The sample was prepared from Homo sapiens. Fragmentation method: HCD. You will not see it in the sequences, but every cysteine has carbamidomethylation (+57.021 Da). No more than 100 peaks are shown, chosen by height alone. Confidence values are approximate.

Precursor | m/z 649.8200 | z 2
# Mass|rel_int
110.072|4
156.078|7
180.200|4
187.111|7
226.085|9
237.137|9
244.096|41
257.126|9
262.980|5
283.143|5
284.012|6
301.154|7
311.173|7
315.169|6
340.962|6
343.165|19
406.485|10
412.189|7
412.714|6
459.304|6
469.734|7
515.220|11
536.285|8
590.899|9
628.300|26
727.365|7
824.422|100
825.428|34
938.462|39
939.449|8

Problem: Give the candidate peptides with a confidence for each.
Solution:
1. SSSVNPVLEETH, confident, 99%

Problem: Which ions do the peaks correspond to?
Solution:
110.07  immonium H
156.08  y1
187.11  int(SV)
244.10  b3-H2O
257.13  y2
283.14  int(SVN-H2O)
301.15  int(SVN)
311.17  int(VNP)
343.17  b4-H2O
412.71  y7(2+)
469.73  y8(2+)
628.30  y5
727.37  y6
824.42  y7
825.43  y7 M+1
938.46  y8

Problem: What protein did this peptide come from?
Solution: Thiamine transporter 2 (SLC19A3, Q9BZV2), residues 210 to 221.

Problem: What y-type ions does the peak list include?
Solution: y1, y2, y5, y6, y7 and y8.

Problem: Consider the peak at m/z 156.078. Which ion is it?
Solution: At m/z 156.078: y1, corresponding to the last residue (H), charge 1+.